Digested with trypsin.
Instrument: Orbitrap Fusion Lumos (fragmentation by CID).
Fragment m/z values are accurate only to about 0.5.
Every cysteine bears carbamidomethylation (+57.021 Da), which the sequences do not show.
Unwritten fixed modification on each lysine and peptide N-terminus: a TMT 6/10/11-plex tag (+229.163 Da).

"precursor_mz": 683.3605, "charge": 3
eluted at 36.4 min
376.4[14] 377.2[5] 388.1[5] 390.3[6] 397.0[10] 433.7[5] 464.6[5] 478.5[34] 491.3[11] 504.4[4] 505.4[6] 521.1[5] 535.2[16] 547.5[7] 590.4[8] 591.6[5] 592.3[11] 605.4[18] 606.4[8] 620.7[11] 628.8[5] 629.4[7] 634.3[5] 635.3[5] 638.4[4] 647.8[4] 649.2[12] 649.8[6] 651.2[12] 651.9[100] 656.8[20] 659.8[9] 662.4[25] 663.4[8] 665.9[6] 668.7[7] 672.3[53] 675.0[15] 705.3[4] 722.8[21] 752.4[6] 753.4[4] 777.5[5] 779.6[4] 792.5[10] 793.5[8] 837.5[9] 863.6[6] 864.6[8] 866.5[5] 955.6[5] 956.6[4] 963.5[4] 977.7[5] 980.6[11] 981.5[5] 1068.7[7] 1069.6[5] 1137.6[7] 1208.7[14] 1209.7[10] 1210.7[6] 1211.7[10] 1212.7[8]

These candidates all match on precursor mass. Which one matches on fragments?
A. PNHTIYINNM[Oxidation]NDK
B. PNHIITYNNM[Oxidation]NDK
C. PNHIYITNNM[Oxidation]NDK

Result: A, PNHTIYINNM[Oxidation]NDK. Counting the matched b and y ions gives 19 for A, 13 for B and 13 for C.

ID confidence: 99%
Fragment ions: 376.4 (y1), 377.2 (y1 isotope), 397.0 (b5++), 478.5 (b6++), 535.2 (b7++), 547.5 (y7++), 592.3 (b8++), 605.4 (y3), 606.4 (y3 isotope), 628.8 (y8++), 649.2 (b9++), 662.4 (b4-NH3), 663.4 (b4-NH3 isotope), 722.8 (b10++), 752.4 (y4), 779.6 (b11++), 792.5 (b5), 866.5 (y5), 955.6 (b6), 956.6 (b6 isotope), 963.5 (y6-NH3), 980.6 (y6), 981.5 (y6 isotope), 1068.7 (b7), 1069.6 (b7 isotope)